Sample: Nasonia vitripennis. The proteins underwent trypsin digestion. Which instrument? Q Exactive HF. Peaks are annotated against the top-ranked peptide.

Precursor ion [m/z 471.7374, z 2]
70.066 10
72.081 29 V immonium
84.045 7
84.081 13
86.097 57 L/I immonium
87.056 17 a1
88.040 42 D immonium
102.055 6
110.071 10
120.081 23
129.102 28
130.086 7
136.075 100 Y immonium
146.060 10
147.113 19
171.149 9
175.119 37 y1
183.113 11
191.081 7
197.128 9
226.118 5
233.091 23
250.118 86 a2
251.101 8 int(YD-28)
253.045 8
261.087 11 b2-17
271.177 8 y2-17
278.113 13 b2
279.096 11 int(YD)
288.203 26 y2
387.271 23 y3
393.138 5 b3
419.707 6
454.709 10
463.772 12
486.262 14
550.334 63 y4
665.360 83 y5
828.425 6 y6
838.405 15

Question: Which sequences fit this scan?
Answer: NYDYVIR - 0.99

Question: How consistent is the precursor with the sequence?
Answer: Against the calculated m/z of 471.7376, the error is -0.5 ppm.